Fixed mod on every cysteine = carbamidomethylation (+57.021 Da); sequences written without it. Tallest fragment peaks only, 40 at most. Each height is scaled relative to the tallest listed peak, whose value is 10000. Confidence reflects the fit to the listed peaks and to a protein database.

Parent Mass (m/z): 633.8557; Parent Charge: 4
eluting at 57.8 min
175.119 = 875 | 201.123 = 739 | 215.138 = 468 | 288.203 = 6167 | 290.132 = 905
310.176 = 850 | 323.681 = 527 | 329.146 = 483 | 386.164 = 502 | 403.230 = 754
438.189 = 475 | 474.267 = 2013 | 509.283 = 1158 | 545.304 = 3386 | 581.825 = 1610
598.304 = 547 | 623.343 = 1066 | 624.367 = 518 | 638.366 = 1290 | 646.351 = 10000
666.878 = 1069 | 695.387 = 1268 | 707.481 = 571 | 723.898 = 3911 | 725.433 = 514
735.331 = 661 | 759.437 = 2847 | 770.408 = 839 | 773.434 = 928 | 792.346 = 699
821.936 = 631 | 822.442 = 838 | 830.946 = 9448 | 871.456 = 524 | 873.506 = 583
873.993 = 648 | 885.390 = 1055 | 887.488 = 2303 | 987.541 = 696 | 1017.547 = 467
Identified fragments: y1 +R (175.119), y2 +I (288.203), y3 +D (403.230), y4 +A (474.267), y5 +A (545.304), y6 +T (646.351), y6²⁺ (323.681), y7 +I (759.437), y9 +DL (987.541), b7 (707.481), b11²⁺ (581.825), b12²⁺ +I (638.366), b13²⁺ +G (666.878), b14²⁺ +G (695.387), b15²⁺ +G (723.898), b16²⁺ +V (773.434), b17²⁺ +D (830.946), b18²⁺ +L (887.488), b17-H2O²⁺ (821.936), internal IT (215.138), internal GGVD (329.146), b17-H2O²⁺+i (822.442)
Top hit: KPILAAIHSACIGGGVDLITAADIR, 99%
Mods: only the fixed ones; Cleavages seen: 15 of 24; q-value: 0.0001; Taxon: Psylliodes chrysocephalus; Precursor neutral mass: 2531.394 Da; Order not fixed by the main ion series: K1-I7, H8-C11

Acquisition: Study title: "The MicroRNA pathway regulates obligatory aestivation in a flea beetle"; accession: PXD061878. Organism(s): Psylliodes chrysocephalus. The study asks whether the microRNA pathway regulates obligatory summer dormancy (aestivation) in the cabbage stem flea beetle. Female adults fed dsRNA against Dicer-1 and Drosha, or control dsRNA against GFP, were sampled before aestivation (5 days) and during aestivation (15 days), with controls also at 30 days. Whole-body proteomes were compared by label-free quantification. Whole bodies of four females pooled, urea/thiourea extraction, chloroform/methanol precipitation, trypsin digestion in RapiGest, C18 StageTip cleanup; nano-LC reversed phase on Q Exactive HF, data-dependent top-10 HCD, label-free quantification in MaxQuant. The sample: material: whole body, adult females (pool of 4). For digestion, trypsin was used. Acquired with HCD fragmentation.